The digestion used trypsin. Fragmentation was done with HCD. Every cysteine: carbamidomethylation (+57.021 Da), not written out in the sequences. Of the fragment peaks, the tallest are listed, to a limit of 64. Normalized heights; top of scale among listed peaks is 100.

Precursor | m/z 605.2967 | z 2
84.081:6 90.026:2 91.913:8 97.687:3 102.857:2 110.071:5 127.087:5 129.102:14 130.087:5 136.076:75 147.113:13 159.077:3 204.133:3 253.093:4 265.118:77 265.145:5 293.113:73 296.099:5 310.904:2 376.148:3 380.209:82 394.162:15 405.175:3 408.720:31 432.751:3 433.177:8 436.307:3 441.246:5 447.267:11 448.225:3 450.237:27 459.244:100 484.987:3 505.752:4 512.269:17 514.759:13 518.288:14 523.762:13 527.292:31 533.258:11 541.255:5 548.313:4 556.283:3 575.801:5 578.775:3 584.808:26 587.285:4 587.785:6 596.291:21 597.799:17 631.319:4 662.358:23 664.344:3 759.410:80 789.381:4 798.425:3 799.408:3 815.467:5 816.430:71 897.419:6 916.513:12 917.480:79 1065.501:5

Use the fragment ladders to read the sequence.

Precursor m/z = 605.2967, charge = 2+, neutral mass = 1208.579 Da.

y series, read from the C-terminus, beginning at water plus a proton (19.018):
y1 147.113: +128.095 = K
y2 204.133: +57.020 = G
y4 447.267: +243.134 = possibly D + K, or R + S
y5 548.313: +101.046 = T
y? 662.358: +114.045 = possibly N, or G + G
y? 759.410: +97.052 = P
y? 816.430: +57.020 = G
y? 917.480: +101.050 = T
Remainder from the last y ion to MH+: 292.11 = possibly E + Y

b-ion ladder, read starting at the N-terminus, from a single proton (1.007):
b2 293.113: +292.106 = possibly E + Y
b3 394.162: +101.049 = T

Together the steps give [292.106]TGP[114.045]T[243.134]GK, with each open stretch written as its mass.

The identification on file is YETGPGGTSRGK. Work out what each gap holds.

- YE: calculated 292.106, observed 292.106
- GG: calculated 114.043, observed 114.045
- SR: calculated 243.133, observed 243.134
Peptide mass: 1208.579 Da (calculated).

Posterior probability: 99%
What each peak is: y10^2 (459.244), y8^2 (380.209), y8 (759.410), y10 (917.480), a2 (265.118), Y immonium (136.076), b2 (293.113), y9 (816.430), y9^2 (408.720), y10-H2O^2 (450.237), y7 (662.358), parent-H2O^2 (596.291), b3 (394.162), y1-H2O (129.102), y11-H2O^2 (514.759), y1 (147.113), y11^2 (523.762), y4 (447.267), b4-H2O (433.177), K-NH3 immonium (84.081), y1-NH3 (130.087), y5 (548.313), y2 (204.133), int PGGTSR (556.283), y9-NH3 (799.408), y9-H2O (798.425), b3-H2O (376.148), int TG (159.077)